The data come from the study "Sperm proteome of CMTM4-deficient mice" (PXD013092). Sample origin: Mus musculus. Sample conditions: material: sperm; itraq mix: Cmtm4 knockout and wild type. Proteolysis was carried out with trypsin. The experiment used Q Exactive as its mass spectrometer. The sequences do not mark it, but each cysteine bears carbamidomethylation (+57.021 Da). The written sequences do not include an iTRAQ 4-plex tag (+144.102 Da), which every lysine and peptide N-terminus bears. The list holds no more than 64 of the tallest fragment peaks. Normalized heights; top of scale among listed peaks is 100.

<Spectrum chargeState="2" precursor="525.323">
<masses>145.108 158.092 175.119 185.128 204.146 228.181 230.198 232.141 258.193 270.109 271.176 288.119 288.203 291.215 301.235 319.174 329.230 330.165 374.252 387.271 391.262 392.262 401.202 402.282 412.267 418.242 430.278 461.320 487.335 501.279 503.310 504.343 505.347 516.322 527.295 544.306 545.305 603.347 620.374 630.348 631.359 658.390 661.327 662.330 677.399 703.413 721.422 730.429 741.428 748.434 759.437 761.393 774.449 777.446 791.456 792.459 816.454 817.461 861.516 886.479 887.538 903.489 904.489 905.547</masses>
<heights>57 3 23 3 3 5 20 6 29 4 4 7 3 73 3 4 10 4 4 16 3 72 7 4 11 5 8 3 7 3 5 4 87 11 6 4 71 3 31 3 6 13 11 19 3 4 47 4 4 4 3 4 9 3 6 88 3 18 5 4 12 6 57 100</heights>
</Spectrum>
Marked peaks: 792.459 is y6, 505.347 is y3, 291.215 is y1, 392.262 is y2, 545.305 is b4, 145.108 is cleaved tag, 721.422 is y5, 620.374 is y4, 258.193 is b1, 230.198 is a1, 658.390 is b5, 412.267 is b3-H2O, 516.322 is prec-H2O++, 329.230 is b2, 774.449 is y6-H2O, 430.278 is b3, 401.202 is int. ATDL, 288.119 is int. ATD, 487.335 is y3-H2O, 527.295 is b4-H2O, 741.428 is b6-H2O, 270.109 is int. ATD-H2O, 330.165 is int. TDL, 374.252 is y2-H2O, 402.282 is a3, 703.413 is y5-H2O, 301.235 is a2, 603.347 is y4-NH3, 759.437 is b6
Proposed peptide: LATDLTK (99%)
Mods: only the fixed ones | Elemental formula: C41[13C]6H84N10[15N]2O14 | Calculated mass: 1048.6372 Da | Explained intensity: 66% | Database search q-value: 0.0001 | Species: Mus musculus | Order not fixed by the main ion series: none